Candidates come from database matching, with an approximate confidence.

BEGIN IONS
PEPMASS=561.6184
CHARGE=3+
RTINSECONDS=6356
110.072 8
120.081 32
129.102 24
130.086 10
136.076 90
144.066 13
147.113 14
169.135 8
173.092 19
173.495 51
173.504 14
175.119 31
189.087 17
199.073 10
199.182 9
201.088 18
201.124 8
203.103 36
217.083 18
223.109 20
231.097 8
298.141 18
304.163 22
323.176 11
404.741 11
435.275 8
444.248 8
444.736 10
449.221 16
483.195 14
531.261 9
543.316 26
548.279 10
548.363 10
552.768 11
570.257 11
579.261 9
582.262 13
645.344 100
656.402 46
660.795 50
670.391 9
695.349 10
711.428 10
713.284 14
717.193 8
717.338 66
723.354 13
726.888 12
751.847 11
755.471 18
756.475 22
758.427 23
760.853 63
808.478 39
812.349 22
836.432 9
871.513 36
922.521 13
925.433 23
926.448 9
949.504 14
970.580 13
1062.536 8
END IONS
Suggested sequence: TEDTEHVIIPVC(+58.01)LR - 0.99
Modifications: carboxymethylation on C12 | Molecular formula: C72H119N19O25S | Calculated monoisotopic mass: 1681.8345 Da | Intensity explained: 27% | Cleavages seen: 7 of 13 | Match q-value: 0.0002 | From protein: Ubiquitin carboxyl-terminal hydrolase 15 (USP15, Q9Y4E8) | Position in protein: 559-572 | Protein's organism: Homo sapiens
Assigned peaks:
  175.119 y1
  449.221 y3
  645.344 y5
  323.176 y5++
  758.427 y6
  871.513 y7
  970.580 y8
  726.888 y12++
  231.097 b2
  713.284 b6
  812.349 b7
  925.433 b8
  531.261 y4-NH3
  203.103 a2
  110.072 Imm-H

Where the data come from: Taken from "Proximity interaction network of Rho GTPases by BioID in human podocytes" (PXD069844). Sample from Homo sapiens. Sample details: material: immortalized podocytes, streptavidin pulldown; treatment: BioID bait Rac1; genotype: wild type. The proteins were cleaved with trypsin. Spectra from Orbitrap Fusion.